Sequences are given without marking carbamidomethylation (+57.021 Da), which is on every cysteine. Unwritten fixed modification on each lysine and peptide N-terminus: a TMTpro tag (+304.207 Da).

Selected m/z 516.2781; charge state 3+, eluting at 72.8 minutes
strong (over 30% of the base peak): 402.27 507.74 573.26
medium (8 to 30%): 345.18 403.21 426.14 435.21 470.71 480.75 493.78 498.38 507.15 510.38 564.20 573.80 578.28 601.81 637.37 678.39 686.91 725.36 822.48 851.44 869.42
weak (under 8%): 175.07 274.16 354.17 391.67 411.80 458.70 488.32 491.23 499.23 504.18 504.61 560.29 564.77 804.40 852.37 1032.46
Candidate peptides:
1) GESFGSYLGAVR, probability 99%
PTMs: only the fixed ones
Elemental formula: C63[13C]7H108N16[15N]2O21
Calculated mass: 1545.8112 Da
Matched intensity: 83%
Bonds covered: 10 of 11
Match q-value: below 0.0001
Source protein: o-succinylbenzoate synthase (KY5_7740, A0A291QMH2)
Location: 115-126
Organism: Streptomyces formicae
Order not shown by the fragments: G1-E2
Peaks accounted for: 175.07 [y1] | 274.16 [y2] | 345.18 [y3] | 402.27 [y4] | 678.39 [y6] | 822.48 [y8] | 411.80 [y8++] | 491.23 [b2] | 578.28 [b3] | 725.36 [b4] | 391.67 [b5++] | 869.42 [b6] | 435.21 [b6++] | 1032.46 [b7] | 573.26 [b8++] | 601.81 [b9++] | 637.37 [b10++] | 686.91 [b11++] | 498.38 [y5-NH3] | 804.40 [y8-H2O] | 560.29 [b3-H2O] | 851.44 [b6-H2O] | 426.14 [b6-H2O++] | 507.74 [b7-H2O++] | 564.20 [b8-H2O++] | 510.38 [precursor-H2O+++] | 403.21 [y4 isotope] | 499.23 [y5-NH3 isotope] | 852.37 [b6-H2O isotope]

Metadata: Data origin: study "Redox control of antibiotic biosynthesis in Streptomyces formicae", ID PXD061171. Sample species: Streptomyces formicae. Conditions of this sample: material: whole-cell biomass; medium: SFM agar; time: 5 days growth. enzyme=trypsin. The instrument was Orbitrap Eclipse, and the fragmentation method was CID. MS2 resolution: low (0.5 m/z tolerance).